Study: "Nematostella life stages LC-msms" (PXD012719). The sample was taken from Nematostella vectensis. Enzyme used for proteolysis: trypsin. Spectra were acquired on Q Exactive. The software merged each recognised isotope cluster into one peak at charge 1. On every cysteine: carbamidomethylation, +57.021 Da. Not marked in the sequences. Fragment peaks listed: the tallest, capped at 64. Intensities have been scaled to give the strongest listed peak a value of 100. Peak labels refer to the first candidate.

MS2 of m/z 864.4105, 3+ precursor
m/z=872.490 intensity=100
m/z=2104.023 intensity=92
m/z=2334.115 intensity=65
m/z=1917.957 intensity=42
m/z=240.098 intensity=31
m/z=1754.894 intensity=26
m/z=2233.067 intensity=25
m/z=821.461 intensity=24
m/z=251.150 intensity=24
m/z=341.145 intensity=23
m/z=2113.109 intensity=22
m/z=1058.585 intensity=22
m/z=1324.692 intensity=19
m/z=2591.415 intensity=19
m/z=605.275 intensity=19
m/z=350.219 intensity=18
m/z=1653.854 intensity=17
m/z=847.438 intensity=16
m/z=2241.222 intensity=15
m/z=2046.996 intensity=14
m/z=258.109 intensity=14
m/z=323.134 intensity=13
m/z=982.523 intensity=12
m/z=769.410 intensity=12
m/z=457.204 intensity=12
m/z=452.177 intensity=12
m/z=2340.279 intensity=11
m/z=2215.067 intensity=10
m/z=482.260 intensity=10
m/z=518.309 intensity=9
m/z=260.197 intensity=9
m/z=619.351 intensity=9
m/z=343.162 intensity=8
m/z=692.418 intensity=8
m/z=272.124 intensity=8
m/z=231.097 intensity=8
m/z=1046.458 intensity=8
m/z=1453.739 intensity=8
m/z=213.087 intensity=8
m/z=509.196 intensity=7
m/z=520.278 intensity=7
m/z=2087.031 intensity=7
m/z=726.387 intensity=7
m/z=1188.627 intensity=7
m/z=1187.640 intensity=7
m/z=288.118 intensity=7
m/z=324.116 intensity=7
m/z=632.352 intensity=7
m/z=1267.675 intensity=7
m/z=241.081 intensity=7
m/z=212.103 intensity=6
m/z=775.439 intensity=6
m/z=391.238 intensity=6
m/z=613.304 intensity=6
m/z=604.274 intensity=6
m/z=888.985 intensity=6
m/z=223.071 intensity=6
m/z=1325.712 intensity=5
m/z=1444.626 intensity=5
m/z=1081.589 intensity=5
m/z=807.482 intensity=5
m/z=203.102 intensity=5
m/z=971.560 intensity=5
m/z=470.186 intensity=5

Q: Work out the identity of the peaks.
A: 260.197 y2; 391.238 y3; 520.278 y4; 619.351 y5; 775.439 y7; 872.490 y8; 971.560 y9; 1058.585 y10; 1187.640 y11; 1324.692 y12; 1453.739 y13; 1653.854 y15; 1754.894 y16; 1917.957 y17; 2046.996 y18; 2104.023 y19; 2233.067 y20; 2334.115 y21; 258.109 b2; 2215.067 y20-H2O; 240.098 b2-H2O; 241.081 b2-NH3; 341.145 b3-H2O; 470.186 b4-H2O; 203.102 int. TE-CO; 213.087 int. TE-H2O; 231.097 int. TE; 288.118 int. TEG; 482.260 int. PGVVE; 613.304 int. PGVVEM

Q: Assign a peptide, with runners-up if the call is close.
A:
* EQTEGEYTSLEHESVPGVVEMLK, 99%